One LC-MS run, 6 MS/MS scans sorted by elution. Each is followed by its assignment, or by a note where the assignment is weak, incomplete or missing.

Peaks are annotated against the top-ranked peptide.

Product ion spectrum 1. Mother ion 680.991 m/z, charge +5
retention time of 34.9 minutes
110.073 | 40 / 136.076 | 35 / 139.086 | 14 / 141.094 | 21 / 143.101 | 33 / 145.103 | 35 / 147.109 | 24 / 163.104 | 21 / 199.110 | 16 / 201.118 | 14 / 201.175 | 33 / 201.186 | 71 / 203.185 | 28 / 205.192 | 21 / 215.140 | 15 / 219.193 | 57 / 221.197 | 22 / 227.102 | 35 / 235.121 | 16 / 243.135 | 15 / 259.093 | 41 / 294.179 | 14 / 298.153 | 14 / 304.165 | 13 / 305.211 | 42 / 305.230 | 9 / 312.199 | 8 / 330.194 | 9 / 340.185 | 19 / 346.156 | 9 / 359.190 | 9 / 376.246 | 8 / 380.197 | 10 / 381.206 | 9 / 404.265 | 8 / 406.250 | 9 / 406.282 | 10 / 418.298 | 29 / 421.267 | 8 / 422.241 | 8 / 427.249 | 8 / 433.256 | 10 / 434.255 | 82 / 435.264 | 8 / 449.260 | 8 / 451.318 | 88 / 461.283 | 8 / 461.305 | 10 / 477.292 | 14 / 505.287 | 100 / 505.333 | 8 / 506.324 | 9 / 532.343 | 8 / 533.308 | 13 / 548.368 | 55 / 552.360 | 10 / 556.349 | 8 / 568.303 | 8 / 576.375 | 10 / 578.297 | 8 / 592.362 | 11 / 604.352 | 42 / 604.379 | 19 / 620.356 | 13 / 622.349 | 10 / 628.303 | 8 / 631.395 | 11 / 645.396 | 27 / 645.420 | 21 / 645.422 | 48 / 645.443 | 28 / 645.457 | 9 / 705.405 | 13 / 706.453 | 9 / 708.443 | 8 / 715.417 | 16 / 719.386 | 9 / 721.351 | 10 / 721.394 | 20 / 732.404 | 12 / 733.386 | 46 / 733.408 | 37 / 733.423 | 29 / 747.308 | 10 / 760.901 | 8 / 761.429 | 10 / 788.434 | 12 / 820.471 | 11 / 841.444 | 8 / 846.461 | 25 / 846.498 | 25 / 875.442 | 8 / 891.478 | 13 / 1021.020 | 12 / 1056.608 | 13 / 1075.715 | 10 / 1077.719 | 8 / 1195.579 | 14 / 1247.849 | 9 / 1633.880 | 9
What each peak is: 451.32 = y1 | 548.37 = y2 | 645.42 = y3 | 1077.72 = y4 | 1247.85 = y6 | 434.26 = b1 | 505.29 = b2 | 604.35 = b3 | 733.41 = b4 | 846.50 = b5 | 1056.61 = b7 | 1633.88 = b12 | 1021.02 = b15++ | 477.29 = a2 | 576.38 = a3 | 705.41 = a4 | 340.19 = int ELP | 110.07 = imm(H) | 136.08 = imm(Y) | 305.21 = tag ion
Rank 1: (+304.21)-EAVELPLTHPELYEDIGIK(+304.21)PPK(+304.21), probability 99%
Modifications: an iTRAQ 8-plex tag on the N-terminus, an iTRAQ 8-plex tag on K19 and an iTRAQ 8-plex tag on K22; Elemental formula: C136[13C]21H254N35[15N]3O44; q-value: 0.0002; Order not fixed by the main ion series: P6-L7, T8-L12, Y13-D15, G17-I18

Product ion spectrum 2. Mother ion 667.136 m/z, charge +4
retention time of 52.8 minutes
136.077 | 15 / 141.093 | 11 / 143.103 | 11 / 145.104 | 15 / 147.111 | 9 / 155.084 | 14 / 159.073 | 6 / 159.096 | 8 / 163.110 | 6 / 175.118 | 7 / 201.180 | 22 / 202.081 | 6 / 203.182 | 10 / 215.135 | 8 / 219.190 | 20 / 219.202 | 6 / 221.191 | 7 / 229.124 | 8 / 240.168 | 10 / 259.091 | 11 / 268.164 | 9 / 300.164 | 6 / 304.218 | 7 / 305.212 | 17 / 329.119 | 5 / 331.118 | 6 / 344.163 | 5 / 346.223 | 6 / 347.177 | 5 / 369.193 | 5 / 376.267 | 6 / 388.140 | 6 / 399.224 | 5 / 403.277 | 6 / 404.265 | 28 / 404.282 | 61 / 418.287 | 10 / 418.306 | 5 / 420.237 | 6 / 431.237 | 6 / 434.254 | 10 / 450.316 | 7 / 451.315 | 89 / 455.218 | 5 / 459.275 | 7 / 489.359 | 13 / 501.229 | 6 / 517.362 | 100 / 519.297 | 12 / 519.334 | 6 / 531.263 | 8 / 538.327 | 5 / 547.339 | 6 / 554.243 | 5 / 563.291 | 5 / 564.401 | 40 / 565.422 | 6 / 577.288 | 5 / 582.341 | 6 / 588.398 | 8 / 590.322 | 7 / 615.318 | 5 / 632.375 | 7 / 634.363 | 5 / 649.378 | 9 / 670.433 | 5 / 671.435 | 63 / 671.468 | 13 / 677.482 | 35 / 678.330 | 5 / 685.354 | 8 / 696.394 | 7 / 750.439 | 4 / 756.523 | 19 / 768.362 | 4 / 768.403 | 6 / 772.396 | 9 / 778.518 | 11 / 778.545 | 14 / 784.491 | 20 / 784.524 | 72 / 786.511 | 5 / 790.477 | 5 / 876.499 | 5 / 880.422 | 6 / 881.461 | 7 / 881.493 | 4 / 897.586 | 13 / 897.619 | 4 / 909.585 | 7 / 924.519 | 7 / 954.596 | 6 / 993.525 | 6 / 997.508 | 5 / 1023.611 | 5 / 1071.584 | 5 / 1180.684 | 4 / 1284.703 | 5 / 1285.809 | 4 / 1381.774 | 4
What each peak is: 451.32 = y1 | 564.40 = y2 | 677.48 = y3 | 778.55 = y4 | 909.59 = y5 | 1023.61 = y6 | 404.28 = b1 | 517.36 = b2 | 671.44 = b4 | 784.52 = b5 | 897.62 = b6 | 756.52 = a5 | 202.08 = int SN | 268.16 = int LPG | 305.21 = tag ion
Rank 1: (+304.21)-VLPGLIGGSADLASSNMTLLK(+304.21), probability 50%; alternatively (+304.21)-VLPGLLGGSADLASSNMTLLK(+304.21), probability 50%
Leucine and isoleucine cannot be told apart here.

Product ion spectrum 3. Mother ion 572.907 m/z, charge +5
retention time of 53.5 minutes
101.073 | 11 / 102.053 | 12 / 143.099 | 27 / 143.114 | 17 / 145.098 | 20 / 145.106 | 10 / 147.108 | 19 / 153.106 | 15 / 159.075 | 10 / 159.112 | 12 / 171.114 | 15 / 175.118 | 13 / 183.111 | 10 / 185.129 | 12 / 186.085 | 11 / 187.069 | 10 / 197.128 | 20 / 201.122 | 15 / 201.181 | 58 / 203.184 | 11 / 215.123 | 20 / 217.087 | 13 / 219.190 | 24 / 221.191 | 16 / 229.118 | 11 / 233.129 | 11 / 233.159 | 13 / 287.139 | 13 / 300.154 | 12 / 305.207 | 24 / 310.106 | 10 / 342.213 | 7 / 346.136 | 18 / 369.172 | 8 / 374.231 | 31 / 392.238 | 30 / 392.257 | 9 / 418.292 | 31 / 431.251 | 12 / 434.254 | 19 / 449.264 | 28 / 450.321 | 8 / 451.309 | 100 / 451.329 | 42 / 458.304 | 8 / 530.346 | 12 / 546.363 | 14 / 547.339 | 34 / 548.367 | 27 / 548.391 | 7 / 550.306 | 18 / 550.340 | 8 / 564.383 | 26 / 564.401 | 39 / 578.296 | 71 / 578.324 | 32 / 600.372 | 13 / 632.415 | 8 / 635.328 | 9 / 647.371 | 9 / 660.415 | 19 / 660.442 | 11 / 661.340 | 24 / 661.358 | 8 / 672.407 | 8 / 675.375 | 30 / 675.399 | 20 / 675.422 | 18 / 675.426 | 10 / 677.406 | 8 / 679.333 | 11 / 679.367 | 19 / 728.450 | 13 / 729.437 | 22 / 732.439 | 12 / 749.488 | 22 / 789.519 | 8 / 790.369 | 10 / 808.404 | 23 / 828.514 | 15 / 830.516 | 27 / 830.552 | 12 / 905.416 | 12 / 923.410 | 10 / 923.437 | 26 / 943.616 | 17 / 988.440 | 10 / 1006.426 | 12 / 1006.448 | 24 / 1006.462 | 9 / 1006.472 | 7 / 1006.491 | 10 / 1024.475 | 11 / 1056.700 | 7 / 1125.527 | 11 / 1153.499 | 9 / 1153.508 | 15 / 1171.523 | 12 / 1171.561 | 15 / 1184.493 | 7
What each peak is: 564.40 = y2 | 749.49 = y4 | 392.24 = b1 | 449.26 = b2 | 679.37 = b4 | 808.40 = b5 | 923.44 = b6 | 1024.48 = b7 | 1171.52 = b8 | 675.43 = y3-NH3 | 431.25 = b2-H2O | 661.34 = b4-H2O | 905.42 = b6-H2O | 1006.46 = b7-H2O | 550.31 = a3
Rank 1: (+304.21)-SGETEDTFIADLSVGLATGQIK(+304.21), probability 90%
Modifications: an iTRAQ 8-plex tag on the N-terminus and an iTRAQ 8-plex tag on K22; Elemental formula: C111[13C]14H206N30[15N]2O43; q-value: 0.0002; Order not fixed by the main ion series: E3-T4, I9-T18, G19-Q20, I21-K22

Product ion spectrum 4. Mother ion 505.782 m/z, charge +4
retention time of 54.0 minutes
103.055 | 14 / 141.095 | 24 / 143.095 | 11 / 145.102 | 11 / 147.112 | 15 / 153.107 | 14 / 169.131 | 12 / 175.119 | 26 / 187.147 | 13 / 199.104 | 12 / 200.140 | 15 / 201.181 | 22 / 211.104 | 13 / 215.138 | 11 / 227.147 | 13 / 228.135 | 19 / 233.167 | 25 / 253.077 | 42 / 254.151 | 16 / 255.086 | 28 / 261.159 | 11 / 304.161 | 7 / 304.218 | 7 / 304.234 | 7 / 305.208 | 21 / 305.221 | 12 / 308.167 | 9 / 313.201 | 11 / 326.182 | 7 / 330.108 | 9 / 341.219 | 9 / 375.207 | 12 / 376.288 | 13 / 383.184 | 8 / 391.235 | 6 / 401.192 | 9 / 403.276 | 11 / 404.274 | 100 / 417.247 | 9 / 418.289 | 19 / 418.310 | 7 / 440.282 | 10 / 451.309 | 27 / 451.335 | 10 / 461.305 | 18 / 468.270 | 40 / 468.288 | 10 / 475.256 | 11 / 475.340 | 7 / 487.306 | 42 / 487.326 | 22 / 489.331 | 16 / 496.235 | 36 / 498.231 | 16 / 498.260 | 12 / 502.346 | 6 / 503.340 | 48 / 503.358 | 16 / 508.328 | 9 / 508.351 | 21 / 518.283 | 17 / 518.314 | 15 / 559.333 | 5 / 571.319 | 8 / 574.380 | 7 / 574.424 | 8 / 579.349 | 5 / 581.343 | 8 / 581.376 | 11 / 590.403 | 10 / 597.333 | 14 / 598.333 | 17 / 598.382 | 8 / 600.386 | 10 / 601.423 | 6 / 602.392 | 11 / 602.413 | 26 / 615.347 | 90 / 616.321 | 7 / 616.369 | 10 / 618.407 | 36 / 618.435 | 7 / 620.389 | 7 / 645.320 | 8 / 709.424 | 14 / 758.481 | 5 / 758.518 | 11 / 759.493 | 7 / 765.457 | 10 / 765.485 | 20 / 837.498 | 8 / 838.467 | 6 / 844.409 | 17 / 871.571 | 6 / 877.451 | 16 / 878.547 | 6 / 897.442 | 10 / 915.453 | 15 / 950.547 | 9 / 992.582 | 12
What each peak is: 175.12 = y1 | 304.16 = y2 | 417.25 = y3 | 518.28 = y4 | 615.35 = y5 | 844.41 = y7 | 915.45 = y8 | 404.27 = b1 | 618.41 = b3 | 765.49 = b4 | 597.33 = y5-H2O | 897.44 = y8-H2O | 487.33 = b2-H2O | 376.29 = a1 | 341.22 = int LNL
Rank 1: (+304.21)-VTLFLNLANDPTIER, probability 99%
Modifications: an iTRAQ 8-plex tag on the N-terminus; Elemental formula: C84[13C]7H150N23[15N]O27; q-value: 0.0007; Order not fixed by the main ion series: T2-L3, L5-L7, N9-D10

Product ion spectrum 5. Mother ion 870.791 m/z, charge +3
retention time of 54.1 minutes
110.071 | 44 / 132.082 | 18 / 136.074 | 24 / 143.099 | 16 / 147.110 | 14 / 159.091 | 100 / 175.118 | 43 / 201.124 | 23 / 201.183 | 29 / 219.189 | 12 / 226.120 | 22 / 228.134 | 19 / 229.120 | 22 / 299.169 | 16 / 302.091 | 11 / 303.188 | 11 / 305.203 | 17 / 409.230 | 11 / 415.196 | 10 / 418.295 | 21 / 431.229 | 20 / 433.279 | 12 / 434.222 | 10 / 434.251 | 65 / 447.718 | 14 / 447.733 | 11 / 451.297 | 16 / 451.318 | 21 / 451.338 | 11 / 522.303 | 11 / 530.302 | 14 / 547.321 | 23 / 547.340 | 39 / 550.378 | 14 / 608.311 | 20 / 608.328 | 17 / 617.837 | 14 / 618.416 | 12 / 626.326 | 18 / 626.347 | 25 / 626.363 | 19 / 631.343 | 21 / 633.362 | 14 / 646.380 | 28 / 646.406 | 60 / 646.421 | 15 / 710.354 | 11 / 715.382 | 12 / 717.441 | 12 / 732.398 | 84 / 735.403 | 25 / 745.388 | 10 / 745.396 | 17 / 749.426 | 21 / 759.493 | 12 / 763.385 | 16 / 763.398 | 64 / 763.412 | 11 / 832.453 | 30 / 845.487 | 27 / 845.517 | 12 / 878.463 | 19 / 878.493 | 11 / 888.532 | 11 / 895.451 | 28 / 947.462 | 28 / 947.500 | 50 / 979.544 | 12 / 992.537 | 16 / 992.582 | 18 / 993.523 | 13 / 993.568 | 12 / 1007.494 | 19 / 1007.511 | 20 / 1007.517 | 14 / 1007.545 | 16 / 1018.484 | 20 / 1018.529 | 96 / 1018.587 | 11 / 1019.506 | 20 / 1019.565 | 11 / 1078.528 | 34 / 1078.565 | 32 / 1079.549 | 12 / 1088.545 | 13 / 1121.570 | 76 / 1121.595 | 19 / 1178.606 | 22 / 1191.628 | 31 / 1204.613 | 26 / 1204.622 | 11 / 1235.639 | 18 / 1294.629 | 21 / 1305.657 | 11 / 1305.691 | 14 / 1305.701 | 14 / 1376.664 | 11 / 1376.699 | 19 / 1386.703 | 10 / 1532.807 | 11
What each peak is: 175.12 = y1 | 522.30 = y4 | 749.43 = y6 | 878.46 = y7 | 1007.51 = y8 | 1078.57 = y9 | 1191.63 = y10 | 1305.66 = y11 | 1376.70 = y12 | 745.40 = y13++ | 626.35 = b3 | 763.40 = b4 | 447.73 = b5++ | 1007.52 = b6 | 1121.57 = b7 | 617.84 = b8++ | 1305.69 = b9 | 710.35 = b10++ | 1532.81 = b11 | 732.40 = y6-NH3 | 431.23 = y7-NH3++ | 608.33 = b3-H2O | 745.39 = b4-H2O | 735.40 = a4 | 299.17 = int NLA | 110.07 = imm(H) | 136.07 = imm(Y)
Rank 1: (+304.21)-SFSHMLNLANLAEEVQIAYR, probability 99%
Modifications: an iTRAQ 8-plex tag on the N-terminus; Elemental formula: C109[13C]7H184N31[15N]O34S; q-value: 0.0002; Order not fixed by the main ion series: S1-S3, V15-Q16, I17-Y19

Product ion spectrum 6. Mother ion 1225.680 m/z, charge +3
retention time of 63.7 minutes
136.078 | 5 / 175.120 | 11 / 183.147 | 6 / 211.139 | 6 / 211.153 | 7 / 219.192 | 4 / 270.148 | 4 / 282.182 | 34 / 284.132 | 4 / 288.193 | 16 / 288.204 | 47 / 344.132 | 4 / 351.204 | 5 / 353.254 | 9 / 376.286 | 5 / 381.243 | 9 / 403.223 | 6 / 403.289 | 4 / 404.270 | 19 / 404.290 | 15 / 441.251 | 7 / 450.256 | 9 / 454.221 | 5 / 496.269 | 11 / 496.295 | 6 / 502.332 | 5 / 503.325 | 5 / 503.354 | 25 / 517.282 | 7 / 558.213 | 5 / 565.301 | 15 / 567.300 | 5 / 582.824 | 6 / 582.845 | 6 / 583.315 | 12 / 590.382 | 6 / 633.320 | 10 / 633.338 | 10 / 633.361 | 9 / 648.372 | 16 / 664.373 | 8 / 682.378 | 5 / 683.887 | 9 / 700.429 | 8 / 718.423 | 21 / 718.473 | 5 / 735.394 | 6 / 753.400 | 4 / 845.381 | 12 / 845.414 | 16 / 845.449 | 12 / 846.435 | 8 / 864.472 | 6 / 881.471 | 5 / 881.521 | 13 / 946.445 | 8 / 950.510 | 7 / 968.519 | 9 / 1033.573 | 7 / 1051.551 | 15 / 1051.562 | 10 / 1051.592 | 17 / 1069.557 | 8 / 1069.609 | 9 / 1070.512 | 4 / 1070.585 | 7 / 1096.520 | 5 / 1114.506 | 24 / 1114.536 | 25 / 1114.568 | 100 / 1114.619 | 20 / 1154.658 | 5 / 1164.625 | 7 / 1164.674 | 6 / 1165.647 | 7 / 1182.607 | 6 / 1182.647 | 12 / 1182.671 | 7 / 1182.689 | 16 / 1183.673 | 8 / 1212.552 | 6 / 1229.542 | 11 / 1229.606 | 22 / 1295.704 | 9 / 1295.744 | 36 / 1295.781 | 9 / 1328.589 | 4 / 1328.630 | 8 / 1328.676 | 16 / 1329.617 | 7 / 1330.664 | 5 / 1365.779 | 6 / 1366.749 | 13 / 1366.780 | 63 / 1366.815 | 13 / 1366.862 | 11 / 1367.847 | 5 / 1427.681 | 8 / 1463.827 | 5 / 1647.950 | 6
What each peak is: 175.12 = y1 | 288.20 = y2 | 403.22 = y3 | 633.34 = y5 | 845.41 = y7 | 1114.57 = y10 | 1229.61 = y11 | 1328.63 = y12 | 503.35 = b2 | 590.38 = b3 | 968.52 = b6 | 1182.67 = b8 | 1295.74 = b9 | 1366.78 = b10 | 1463.83 = b11 | 1647.95 = b13 | 1212.55 = y11-NH3 | 700.43 = b4-H2O | 864.47 = b5-NH3 | 950.51 = b6-H2O | 1051.56 = b7-H2O | 1164.67 = b8-H2O | 1165.65 = b8-NH3 | 376.29 = a1 | 282.18 = int LAP | 136.08 = imm(Y) | 1183.67 = b8 isotope
Rank 1: (+304.21)-VVSQYSTLLAPLAVDSVLSVVDPATPDMVDLR, probability 99%
Modifications: an iTRAQ 8-plex tag on the N-terminus; Elemental formula: C157[13C]7H272N39[15N]O52S; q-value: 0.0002; Order not fixed by the main ion series: V1-V2, Q4-S6, T7-L8, L12-A13, V14-V20, P23-T25, P26-D27, M28-V29

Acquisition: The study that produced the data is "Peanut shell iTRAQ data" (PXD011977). organism=Arachis hypogaea. The sample: run type: fraction series; material: shell; extract: high-pH reversed-phase peptide fraction; itraq channels: mixed treatment conditions. Cleaved with trypsin. The instrument was TripleTOF 5600.